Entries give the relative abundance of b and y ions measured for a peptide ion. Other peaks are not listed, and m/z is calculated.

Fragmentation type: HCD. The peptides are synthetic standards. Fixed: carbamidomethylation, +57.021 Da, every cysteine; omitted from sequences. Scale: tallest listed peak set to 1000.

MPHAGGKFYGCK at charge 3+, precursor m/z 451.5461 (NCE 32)
147.113 <240> <y1> / 229.101 <50> <b2> / 264.118 <30> <y4 2+> / 307.143 <260> <y2>
337.652 <80> <y5 2+> / 340.171 <70> <b7 2+> / 364.165 <740> <y3> / 366.159 <130> <b3>
401.699 <40> <y6 2+> / 430.210 <60> <y7 2+> / 437.197 <30> <b4> / 458.721 <190> <y8 2+>
494.239 <420> <y9 2+> / 495.237 <50> <b9 2+> / 527.228 <1000> <y4> / 551.240 <40> <b6>
562.769 <850> <y10 2+> / 611.295 <290> <y11 2+> / 674.297 <460> <y5> / 679.334 <40> <b7>
802.392 <30> <y6> / 859.413 <100> <y7> / 916.435 <300> <y8> / 987.472 <470> <y9>
989.466 <50> <b9> / 1124.531 <30> <y10>

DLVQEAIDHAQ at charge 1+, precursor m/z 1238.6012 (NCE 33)
147.076 <40> <y1> / 218.114 <110> <y2> / 229.118 <270> <b2> / 328.187 <270> <b3>
355.172 <1000> <y3> / 456.245 <170> <b4> / 470.199 <850> <y4> / 583.283 <350> <y5>
585.288 <430> <b5> / 654.321 <410> <y6> / 656.325 <610> <b6> / 769.409 <210> <b7>
783.363 <170> <y7> / 884.436 <130> <b8> / 911.422 <90> <y8> / 1010.490 <60> <y9>
1021.495 <550> <b9> / 1092.532 <400> <b10> / 1123.574 <50> <y10>

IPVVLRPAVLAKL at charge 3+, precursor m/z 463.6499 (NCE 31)
132.102 <200> <y1> / 211.144 <182> <b2> / 260.197 <345> <y2> / 310.213 <36> <b3>
331.234 <109> <y3> / 388.263 <109> <b7 2+> / 409.281 <18> <b4> / 434.292 <36> <y8 2+>
444.318 <55> <y4> / 473.316 <291> <b9 2+> / 490.834 <218> <y9 2+> / 522.365 <36> <b5>
529.858 <18> <b10 2+> / 540.369 <1000> <y10 2+> / 565.376 <73> <b11 2+> / 589.903 <709> <y11 2+>
629.424 <55> <b12 2+> / 638.429 <709> <y12 2+> / 711.476 <55> <y7> / 945.624 <236> <b9>
980.661 <36> <y9> / 1079.730 <36> <y10>

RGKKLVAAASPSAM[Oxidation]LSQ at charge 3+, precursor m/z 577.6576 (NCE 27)
147.076 <640> <y1> / 234.108 <720> <y2> / 341.740 <60> <b6 2+> / 347.193 <90> <y3>
377.258 <70> <b7 2+> / 412.777 <80> <b8 2+> / 448.295 <110> <b9 2+> / 470.320 <10> <b4>
491.811 <190> <b10 2+> / 494.228 <20> <y4> / 540.338 <30> <b11 2+> / 583.404 <10> <b5>
583.854 <110> <b12 2+> / 619.372 <640> <b13 2+> / 682.472 <30> <b6> / 692.890 <1000> <b14 2+>
749.432 <400> <b15 2+> / 753.509 <20> <b7> / 792.948 <280> <b16 2+> / 824.547 <20> <b8>
895.584 <40> <b9> / 982.616 <50> <b10> / 1237.738 <10> <b13>

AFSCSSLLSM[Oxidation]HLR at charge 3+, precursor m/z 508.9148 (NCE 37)
175.119 <593> <y1> / 219.113 <539> <b2> / 288.203 <286> <y2> / 306.145 <55> <b3>
330.168 <88> <y5 2+> / 386.710 <176> <y6 2+> / 425.262 <352> <y3> / 486.768 <44> <y8 2+>
530.284 <154> <y9 2+> / 572.297 <209> <y4> / 659.329 <1000> <y5> / 772.413 <670> <y6>
885.497 <308> <y7> / 972.530 <264> <y8> / 1059.562 <363> <y9>

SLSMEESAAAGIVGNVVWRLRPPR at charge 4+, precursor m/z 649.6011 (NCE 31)
175.119 <49> <y1> / 201.123 <329> <b2> / 288.155 <134> <b3> / 369.224 <24> <y3>
540.333 <37> <y8 2+> / 564.006 <24> <y15 3+> / 587.685 <85> <y16 3+> / 611.364 <85> <y17 3+>
640.374 <219> <y18 3+> / 675.399 <98> <y11 2+> / 683.389 <305> <y19 3+> / 724.933 <122> <y12 2+>
726.403 <476> <y20 3+> / 770.083 <244> <y21 3+> / 781.476 <61> <y13 2+> / 799.094 <1000> <y22 3+>
809.986 <281> <y14 2+> / 845.505 <256> <y15 2+> / 881.023 <207> <y16 2+> / 916.542 <134> <y17 2+>
960.058 <159> <y18 2+> / 1024.579 <85> <y19 2+> / 1089.101 <61> <y20 2+>

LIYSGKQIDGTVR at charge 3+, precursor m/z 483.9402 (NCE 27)
175.119 <20> <y1> / 227.175 <110> <b2> / 432.257 <90> <y4> / 458.764 <30> <y8 2+>
487.275 <90> <y9 2+> / 530.791 <190> <y10 2+> / 547.283 <90> <y5> / 612.323 <1000> <y11 2+>
660.367 <90> <y6> / 668.865 <90> <y12 2+> / 788.426 <110> <y7> / 790.446 <20> <b7>
973.543 <20> <y9>